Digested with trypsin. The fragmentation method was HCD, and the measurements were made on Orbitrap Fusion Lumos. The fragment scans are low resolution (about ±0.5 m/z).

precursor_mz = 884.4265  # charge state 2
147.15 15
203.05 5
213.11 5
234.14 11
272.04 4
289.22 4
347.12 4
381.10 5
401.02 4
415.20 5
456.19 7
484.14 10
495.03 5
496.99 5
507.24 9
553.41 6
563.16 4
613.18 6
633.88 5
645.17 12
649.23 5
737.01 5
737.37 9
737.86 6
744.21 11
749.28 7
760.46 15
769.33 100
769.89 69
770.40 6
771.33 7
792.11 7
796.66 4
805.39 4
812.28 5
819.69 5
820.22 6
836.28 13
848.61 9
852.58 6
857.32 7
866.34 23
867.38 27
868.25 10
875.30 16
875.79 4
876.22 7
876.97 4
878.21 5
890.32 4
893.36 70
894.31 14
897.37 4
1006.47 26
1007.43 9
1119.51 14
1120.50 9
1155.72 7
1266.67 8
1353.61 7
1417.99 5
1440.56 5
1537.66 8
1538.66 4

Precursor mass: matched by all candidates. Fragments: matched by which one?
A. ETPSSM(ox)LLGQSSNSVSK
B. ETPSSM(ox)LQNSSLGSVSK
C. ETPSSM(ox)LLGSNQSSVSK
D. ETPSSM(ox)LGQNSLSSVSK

C, peptide ETPSSM(ox)LLGSNQSSVSK. Per candidate, the matched b and y ions number 16 for A, 15 for B, 18 for C and 14 for D.

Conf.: 0.99
Explained peaks: 147.15: y1 | 234.14: y2 | 507.24: y5 | 749.28: y7 | 836.28: y8 | 893.36: y9 | 1006.47: y10 | 1119.51: y11 | 1266.67: y12 | 633.88: y12²⁺ | 1353.61: y13 | 1440.56: y14 | 1537.66: y15 | 769.33: y15²⁺ | 415.20: b4 | 649.23: b6 | 760.46: y15-H2O²⁺ | 213.11: b2-H2O | 484.14: b5-H2O | 744.21: b7-H2O | 857.32: b8-H2O | 203.05: a2 | 894.31: y9 isotope | 1007.43: y10 isotope | 1120.50: y11 isotope | 1538.66: y15 isotope